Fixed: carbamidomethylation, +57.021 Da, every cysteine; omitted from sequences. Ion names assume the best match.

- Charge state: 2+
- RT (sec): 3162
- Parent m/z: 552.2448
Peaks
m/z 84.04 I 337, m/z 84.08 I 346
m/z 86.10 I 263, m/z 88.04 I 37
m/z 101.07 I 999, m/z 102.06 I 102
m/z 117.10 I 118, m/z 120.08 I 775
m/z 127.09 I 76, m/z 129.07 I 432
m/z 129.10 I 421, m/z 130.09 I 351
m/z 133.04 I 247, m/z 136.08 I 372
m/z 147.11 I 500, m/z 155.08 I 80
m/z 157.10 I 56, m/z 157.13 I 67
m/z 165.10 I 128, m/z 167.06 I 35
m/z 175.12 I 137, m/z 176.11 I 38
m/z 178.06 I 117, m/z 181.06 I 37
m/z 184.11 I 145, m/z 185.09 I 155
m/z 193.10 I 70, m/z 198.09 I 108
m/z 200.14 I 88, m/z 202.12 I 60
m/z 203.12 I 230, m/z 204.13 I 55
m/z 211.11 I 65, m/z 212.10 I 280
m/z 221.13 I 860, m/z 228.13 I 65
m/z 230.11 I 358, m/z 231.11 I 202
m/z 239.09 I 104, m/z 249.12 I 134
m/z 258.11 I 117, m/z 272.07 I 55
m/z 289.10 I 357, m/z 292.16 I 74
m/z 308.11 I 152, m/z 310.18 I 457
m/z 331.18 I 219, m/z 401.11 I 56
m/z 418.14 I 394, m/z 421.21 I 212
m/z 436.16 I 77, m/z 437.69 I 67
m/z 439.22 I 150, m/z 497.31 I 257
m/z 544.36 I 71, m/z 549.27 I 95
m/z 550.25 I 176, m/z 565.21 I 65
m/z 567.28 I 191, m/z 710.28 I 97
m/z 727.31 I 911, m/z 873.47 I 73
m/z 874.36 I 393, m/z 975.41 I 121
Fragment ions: 147.11 = y1 | 310.18 = y2 | 439.22 = y3 | 567.28 = y4 | 727.31 = y5 | 437.69 = y6++ | 129.07 = b2 | 230.11 = b3 | 129.10 = y1-H2O | 130.09 = y1-NH3 | 292.16 = y2-H2O | 421.21 = y3-H2O | 549.27 = y4-H2O | 550.25 = y4-NH3 | 710.28 = y5-NH3 | 212.10 = b3-H2O | 101.07 = a2 | 202.12 = a3 | 221.13 = internal-TF-CO | 231.11 = internal-TF-H2O | 249.12 = internal-TF | 258.11 = internal-QE | 289.10 = internal-CQ | 308.11 = internal-FC | 418.14 = internal-CQE | 436.16 = internal-FCQ | 565.21 = internal-FCQE | 84.04 = imm. E-H2O | 84.08 = imm. K-NH3 | 102.06 = imm. E | 120.08 = imm. F | 133.04 = imm. C(cam) | 136.08 = imm. Y
Top hit: GATFCQEYK
Probability: 0.99
Theoretical neutral mass: 1102.4753 Da; Mass error: -0.3 ppm; Cleavages seen: 7 of 8; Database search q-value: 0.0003; Observed mass: 1102.475 Da

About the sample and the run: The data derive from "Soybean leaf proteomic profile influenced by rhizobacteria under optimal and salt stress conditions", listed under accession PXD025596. Organism of origin: Glycine max. Experimental condition: material: leaf; setting: growth chamber, vermiculite; time: 28 days after planting. Cleaved with trypsin. MS/MS acquired on Q Exactive HF.